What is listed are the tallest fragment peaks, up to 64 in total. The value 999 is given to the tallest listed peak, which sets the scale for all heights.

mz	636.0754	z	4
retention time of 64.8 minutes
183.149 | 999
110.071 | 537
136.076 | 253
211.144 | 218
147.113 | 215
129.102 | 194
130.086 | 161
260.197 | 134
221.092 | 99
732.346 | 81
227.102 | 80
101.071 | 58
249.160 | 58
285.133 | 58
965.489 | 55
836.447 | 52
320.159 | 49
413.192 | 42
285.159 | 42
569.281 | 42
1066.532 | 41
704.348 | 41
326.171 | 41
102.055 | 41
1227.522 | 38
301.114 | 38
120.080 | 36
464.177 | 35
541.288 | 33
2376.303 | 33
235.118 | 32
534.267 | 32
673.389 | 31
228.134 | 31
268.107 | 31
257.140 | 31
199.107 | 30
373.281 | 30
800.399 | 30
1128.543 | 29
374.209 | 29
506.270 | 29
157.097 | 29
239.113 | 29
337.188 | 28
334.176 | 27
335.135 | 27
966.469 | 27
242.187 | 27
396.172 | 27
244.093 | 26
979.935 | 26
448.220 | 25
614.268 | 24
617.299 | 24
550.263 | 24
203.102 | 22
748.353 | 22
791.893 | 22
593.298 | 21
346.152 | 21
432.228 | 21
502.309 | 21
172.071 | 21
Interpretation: PIYGVQFHPEVAHTEYGNEILK
Confidence: 0.99
PTMs: none | Molecular formula: C118H173N29O34 | Precursor mass error: +1.0 ppm | Intensity explained: 86% | Cleavages seen: 11 of 21 | Species: Methanocaldococcus jannaschii | Neutral mass: 2540.272 Da | Stretches of unproven order: P1-I2, V5-H8, P9-H13, G17-E19
Ions assigned:
imm(Q) 101.071
imm(E) 102.055
imm(H) 110.071
imm(F) 120.080
y1-H2O 129.102
y1-NH3 130.086
imm(Y) 136.076
y1 147.113
int GV 157.097
int GN 172.071
a2 183.149
int PE-CO 199.107
b2 211.144
int YG 221.092
int PE 227.102
int VQ 228.134
int HP 235.118
int HT 239.113
y2-H2O 242.187
int NE 244.093
int FH-CO 257.140
y2 260.197
int FH 285.133
int GNE 301.114
int YGV 320.159
int PEV 326.171
int IYG 334.176
int YGN 335.135
y3 373.281
b3 374.209
int QFH 413.192
int YGVQ 448.220
int EYGN 464.177
int PEVAH 534.267
b15³⁺ 569.281
y10-H2O²⁺ 593.298
y6 673.389
y18³⁺ 704.348
y14-NH3²⁺ 791.893
y14²⁺ 800.399
y7 836.447
y8 965.489
y9 1066.532

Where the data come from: Organism: Methanocaldococcus jannaschii. Sample details: material: purified recombinant glutamine amidotransferase, in-gel tryptic peptides; genotype: D110N substitution. The sample was digested using trypsin. The mass spectrometer was Q Exactive HF.